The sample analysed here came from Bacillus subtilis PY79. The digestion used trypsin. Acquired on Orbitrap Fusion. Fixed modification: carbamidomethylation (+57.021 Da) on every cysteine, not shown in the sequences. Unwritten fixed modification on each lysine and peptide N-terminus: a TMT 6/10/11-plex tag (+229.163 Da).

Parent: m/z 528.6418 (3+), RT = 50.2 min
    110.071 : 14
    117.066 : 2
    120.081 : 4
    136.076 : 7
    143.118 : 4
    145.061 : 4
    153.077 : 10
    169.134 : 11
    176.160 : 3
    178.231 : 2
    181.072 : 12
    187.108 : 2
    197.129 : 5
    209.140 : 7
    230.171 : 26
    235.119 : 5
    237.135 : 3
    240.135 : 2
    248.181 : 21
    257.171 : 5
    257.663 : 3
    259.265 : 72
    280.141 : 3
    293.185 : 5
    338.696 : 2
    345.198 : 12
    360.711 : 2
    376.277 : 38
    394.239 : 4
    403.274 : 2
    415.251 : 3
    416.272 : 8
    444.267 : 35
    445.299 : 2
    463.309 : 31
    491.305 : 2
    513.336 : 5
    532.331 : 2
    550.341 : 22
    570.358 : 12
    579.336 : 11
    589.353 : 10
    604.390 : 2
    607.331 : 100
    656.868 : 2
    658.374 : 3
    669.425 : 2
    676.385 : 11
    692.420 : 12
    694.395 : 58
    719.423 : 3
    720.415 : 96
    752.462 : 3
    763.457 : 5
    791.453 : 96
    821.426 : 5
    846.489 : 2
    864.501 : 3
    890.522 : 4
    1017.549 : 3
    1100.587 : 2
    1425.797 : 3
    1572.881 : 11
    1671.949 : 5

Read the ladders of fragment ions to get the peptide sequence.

Neutral mass 1582.904 Da (precursor m/z 528.6418, 3+).

y-ion ladder, read starting at the C-terminus, from H2O plus a proton (19.018):
y1 376.277: +357.259 = K(+229.16)
y2 463.309: +87.032 = S
y3 550.341: +87.032 = S
y5 694.395: +144.054 = tentatively G + S, order unknown
y7 864.501: +170.106 = tentatively A + V, or G + L/I, order unknown
Whole peptide (MH+) minus the last y ion: 719.41 = residues not identified by this step

Here is the b series, read from the N-terminus and starting from a proton (1.007):
b1 345.198: +344.191 = D with the terminal +229.16
b2 444.267: +99.069 = V
b3 607.331: +163.064 = Y
b4 720.415: +113.084 = L/I
b5 791.453: +71.038 = A
b6 890.522: +99.069 = V

These steps get as far as DVYLAV[gap 144.054]SSK, leaving the gaps open. L is written for L/I.

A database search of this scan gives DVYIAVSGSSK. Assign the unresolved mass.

144.054: SG, 144.053 by calculation
Calculated mass 1582.897 Da; observed 1582.904 Da.

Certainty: 99%
Marked peaks: 117.066 (int. SG-CO); 136.076 (imm(Y)); 145.061 (int. SG); 187.108 (int. VS); 230.171 (intact tag); 338.696 (y5-H2O++); 345.198 (b1+); 376.277 (y1+); 416.272 (a2+); 444.267 (b2+); 445.299 (y2-H2O+); 463.309 (y2+); 532.331 (y3-H2O+); 550.341 (y3+); 579.336 (a3+); 589.353 (y4-H2O+); 607.331 (b3+); 676.385 (y5-H2O+); 692.420 (a4+); 694.395 (y5+); 720.415 (b4+); 763.457 (a5+); 791.453 (b5+); 846.489 (y7-H2O+); 864.501 (y7+); 890.522 (b6+)